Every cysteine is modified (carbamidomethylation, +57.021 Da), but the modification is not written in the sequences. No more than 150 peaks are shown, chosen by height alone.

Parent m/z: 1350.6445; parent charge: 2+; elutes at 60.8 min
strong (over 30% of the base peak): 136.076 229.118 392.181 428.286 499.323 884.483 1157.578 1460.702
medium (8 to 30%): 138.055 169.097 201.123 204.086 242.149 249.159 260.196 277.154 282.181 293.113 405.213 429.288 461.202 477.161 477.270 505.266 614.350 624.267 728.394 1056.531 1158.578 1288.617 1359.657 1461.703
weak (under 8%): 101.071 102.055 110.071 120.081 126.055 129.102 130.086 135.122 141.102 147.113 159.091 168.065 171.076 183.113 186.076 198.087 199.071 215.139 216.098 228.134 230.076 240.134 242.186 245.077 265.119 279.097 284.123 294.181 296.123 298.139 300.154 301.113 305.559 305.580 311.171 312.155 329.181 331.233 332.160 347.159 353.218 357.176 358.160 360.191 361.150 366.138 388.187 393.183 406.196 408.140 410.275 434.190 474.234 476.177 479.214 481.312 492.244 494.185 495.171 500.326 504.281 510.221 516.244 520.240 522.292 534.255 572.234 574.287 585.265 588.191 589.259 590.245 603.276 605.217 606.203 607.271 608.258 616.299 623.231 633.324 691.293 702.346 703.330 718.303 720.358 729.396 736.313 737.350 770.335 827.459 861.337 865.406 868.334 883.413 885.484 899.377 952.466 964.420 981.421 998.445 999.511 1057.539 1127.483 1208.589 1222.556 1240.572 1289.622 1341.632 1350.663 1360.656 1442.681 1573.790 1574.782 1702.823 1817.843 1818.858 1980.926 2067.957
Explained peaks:
101.07  Imm-Q
102.06  Imm-E
129.10  y1-H2O+
130.09  y1-NH3+
136.08  Imm-Y
141.10  int AP-CO
147.11  y1+
169.10  int AP
198.09  int QS-H2O
201.12  a2+
215.14  int IT
216.10  int QS
229.12  b2+
230.08  int ND
240.13  int APA
242.15  int LQ
242.19  y2-H2O+
245.08  int DE
249.16  int YL-CO
260.20  y2+
265.12  int EY-CO
277.15  int YL
279.10  int YD
282.18  int PAL
284.12  int DAP
293.11  int EY
301.11  int NDA
311.17  int LQS-H2O
329.18  int LQS
331.23  y3+
353.22  int APAL
358.16  int DEI
388.19  int EYL-H2O
392.18  b3+
393.18  b3+ 13C
405.21  int YLQ
406.20  int EYL
408.14  int YDE
410.28  y4-H2O+
428.29  y4+
429.29  y4+ 13C
477.27  a4+
492.24  int YLQS
494.19  int QSYD
495.17  int SYDE
499.32  y5+
500.33  y5+ 13C
505.27  b4+
534.26  int EYLQ
614.35  y6+
616.30  b5-NH3+
633.32  b5+
702.35  b6-H2O+
703.33  b6-NH3+
720.36  b6+
728.39  y7+
729.40  y7+ 13C
827.46  y8+
865.41  b7-H2O+
883.41  b7+
884.48  y9+
885.48  y9+ 13C
981.42  b8-NH3+
998.45  b8+
999.51  y10+
1056.53  y11+
1057.54  y11+ 13C
1127.48  b9+
1157.58  y12+
1158.58  y12+ 13C
1222.56  b10-H2O+
1240.57  b10+
1288.62  y13+
1289.62  y13+ 13C
1359.66  y14+
1360.66  y14+ 13C
1442.68  y15-H2O+
1460.70  y15+
1461.70  y15+ 13C
1573.79  y16+
1574.78  y16+ 13C
1702.82  y17+
1817.84  y18+
1818.86  y18+ 13C
1980.93  y19+
2067.96  y20+
Peptide matches:
1) VEYLQSYDEITAMTGDGVNDAPALK: 0.99
Mass error: +4.0 ppm
Share of listed intensity explained: 79%
Cleavages seen: 23 of 24
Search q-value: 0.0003
Protein: Sarcoplasmic/endoplasmic reticulum calcium ATPase 1 (Atp2a1, Q8R429)
Residues: 688-712
Precursor neutral mass: 2699.274 Da
Stretches of unproven order: V1-E2

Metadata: The sample was taken from Mus musculus. The protease used was trypsin. Dissociation method: HCD.